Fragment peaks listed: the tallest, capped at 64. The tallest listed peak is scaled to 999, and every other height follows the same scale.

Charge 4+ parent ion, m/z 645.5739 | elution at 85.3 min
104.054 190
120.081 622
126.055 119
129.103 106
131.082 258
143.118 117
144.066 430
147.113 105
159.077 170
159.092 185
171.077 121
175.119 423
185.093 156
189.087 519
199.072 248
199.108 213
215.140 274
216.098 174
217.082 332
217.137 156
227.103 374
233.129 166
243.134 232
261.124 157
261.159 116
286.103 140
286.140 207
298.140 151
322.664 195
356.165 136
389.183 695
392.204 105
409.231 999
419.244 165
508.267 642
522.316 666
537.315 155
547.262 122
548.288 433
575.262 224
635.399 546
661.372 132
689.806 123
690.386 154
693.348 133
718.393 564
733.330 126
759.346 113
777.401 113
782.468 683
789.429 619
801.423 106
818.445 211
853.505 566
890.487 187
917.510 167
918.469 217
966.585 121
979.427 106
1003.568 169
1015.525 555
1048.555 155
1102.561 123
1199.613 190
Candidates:
1. DTSQTPLHC(cam)ENLDTLAFILPHR selected as M+1 [0.90]
Molecular formula: C112H176N32O36S
Cleavages seen: 9 of 21
Protein's organism: Homo sapiens
Precursor neutral mass: 2578.266 Da (M+1 peak)
Residues whose order the peaks leave open: D1-T2, S3-L7, H8-T14, P20-H21
Annotation:
409.231 y3
782.468 y6
522.316 y4
120.081 imm(F)
853.505 y7
635.399 y5
189.087 a2
175.119 y1
217.082 b2
199.072 b2-H2O
918.469 y15++
286.103 b3-H2O
689.806 b12-H2O++
966.585 y8
392.204 y3-NH3

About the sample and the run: The sample analysed here came from Homo sapiens. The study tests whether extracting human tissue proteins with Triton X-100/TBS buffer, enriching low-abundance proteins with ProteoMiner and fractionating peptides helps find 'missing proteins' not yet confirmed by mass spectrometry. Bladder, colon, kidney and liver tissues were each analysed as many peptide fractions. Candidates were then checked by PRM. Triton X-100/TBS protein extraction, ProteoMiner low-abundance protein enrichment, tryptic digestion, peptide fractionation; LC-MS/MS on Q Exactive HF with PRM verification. Sample details: material: kidney tissue; method: LC-MS/MS, Q Exactive HF. Protease: trypsin. Frag. method: HCD.